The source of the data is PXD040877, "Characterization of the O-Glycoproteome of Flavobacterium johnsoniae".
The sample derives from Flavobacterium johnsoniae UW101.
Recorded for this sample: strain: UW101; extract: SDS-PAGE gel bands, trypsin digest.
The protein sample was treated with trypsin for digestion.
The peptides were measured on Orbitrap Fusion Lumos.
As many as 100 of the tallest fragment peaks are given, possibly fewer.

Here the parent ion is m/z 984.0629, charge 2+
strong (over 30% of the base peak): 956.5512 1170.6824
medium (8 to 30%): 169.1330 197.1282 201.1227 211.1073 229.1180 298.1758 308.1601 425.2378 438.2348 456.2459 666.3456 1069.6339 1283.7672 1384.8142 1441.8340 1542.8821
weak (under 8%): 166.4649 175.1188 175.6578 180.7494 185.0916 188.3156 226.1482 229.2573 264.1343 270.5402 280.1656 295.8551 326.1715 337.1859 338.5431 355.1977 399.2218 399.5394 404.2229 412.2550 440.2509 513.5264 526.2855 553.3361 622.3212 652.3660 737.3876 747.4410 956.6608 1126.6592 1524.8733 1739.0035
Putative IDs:
1. [Delta:H(2)C(2)]-TTPVTGTITIPATAVLGATR, probability 85%
Mods: an acetaldehyde adduct on the N-terminus
Matched intensity: 81%
Stretches of unproven order: T1-T2, P11-L16, G17-T19
Ion assignments:
175.1188	y(1)
404.2229	y(4)
956.5512	y(10)
1069.6339	y(11)
1170.6824	y(12)
1283.7672	y(13)
1384.8142	y(14)
1441.8340	y(15)
1542.8821	y(16)
1739.0035	y(18)
229.1180	b(2)
326.1715	b(3)
425.2378	b(4)
526.2855	b(5)
1524.8733	y(16)-H2O
211.1073	b(2)-H2O
308.1601	b(3)-H2O
666.3456	b(7)-H2O
201.1227	a(2)
298.1758	a(3)
169.1330	int. PV-CO
197.1282	int. PV
355.1977	int. PVTG
399.2218	int. TPVT
440.2509	int. PATAV
456.2459	int. PVTGT
553.3361	int. PATAVL